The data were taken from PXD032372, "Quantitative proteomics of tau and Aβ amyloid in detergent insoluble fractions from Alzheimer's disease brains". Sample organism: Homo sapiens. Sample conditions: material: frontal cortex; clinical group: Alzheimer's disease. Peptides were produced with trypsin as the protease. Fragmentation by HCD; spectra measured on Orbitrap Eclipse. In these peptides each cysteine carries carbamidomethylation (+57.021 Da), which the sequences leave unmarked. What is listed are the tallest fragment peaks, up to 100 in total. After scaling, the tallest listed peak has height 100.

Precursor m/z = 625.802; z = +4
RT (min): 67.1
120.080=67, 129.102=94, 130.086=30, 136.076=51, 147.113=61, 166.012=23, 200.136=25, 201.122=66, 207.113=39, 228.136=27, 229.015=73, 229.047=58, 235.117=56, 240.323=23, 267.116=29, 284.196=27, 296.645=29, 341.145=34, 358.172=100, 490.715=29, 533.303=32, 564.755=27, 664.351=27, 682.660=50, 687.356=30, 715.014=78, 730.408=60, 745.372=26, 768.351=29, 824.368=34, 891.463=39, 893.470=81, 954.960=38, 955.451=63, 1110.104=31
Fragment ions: 147.113 y1 +K | 730.408 y6 | 893.470 y7 +Y | 687.356 y11++ | 954.960 y15++ | 682.660 y16+++ +H | 715.014 y17+++ +P | 358.172 b3 +KND | 296.645 b5++ +PH | 490.715 b8++ +LCD | 129.102 y1-H2O | 130.086 y1-NH3 | 341.145 b3-NH3 | 228.136 int(LN) | 235.117 int(PH) | 120.080 Imm-F | 136.076 Imm-Y
Likeliest peptide: KNDPHLCDFIETHYLNEQVK (prob. 90%)
PTMs: only the fixed ones | Elemental formula: C110H166N30O35S | Calculated mass: 2499.1853 Da | Explained intensity: 58% | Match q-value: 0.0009 | Protein: Ferritin heavy chain (FTH1, P02794) | Position in protein: 125-144 | Taxon: Homo sapiens | Order taken from the database: K1-D3, L6-D8, I10-H13, L15-V19